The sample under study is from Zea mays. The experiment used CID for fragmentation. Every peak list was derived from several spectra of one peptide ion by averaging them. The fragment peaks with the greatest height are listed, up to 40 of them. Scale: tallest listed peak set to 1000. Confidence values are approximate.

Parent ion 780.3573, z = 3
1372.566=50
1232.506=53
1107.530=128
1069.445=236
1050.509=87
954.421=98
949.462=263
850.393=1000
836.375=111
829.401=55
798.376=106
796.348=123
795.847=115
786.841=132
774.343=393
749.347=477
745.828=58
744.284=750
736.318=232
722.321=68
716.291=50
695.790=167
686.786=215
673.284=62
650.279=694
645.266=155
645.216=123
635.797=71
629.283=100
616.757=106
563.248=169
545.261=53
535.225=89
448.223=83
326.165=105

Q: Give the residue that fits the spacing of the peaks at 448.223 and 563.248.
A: gap=115.025; residue=aspartate (D); residue mass=115.027

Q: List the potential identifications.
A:
1. DDHYNVPLDYGTVTVSDWSR [near certain, 99%]

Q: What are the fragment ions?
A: y3 = 448.223; y4 = 563.248; y5 = 650.279; y6 = 749.347; y7 = 850.393; y8 = 949.462; y9 = 1050.509; y10 = 1107.530; y11 2+ = 635.797; y14 2+ = 798.376; b5 = 645.216; b6 = 744.284; b8 = 954.421; b9 = 1069.445; b9 2+ = 535.225; b10 = 1232.506; b10 2+ = 616.757; b11 2+ = 645.266; b12 2+ = 695.790; b14 2+ = 795.847; y10-H2O 2+ = 545.261; b12-H2O = 1372.566; b12-H2O 2+ = 686.786; b13-H2O 2+ = 736.318; b14-H2O 2+ = 786.841; b15-H2O 2+ = 836.375; a6 = 716.291; prec-H2O 3+ = 774.343; PLD internal = 326.165; b14 2+ isotope = 796.348

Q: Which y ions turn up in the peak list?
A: y3, y4, y5, y6, y7, y8, y9, y10, y11 and y14.

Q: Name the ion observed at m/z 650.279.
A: The signal at m/z 650.279 is annotated y5: the last 5 residues (SDWSR), charge 1+.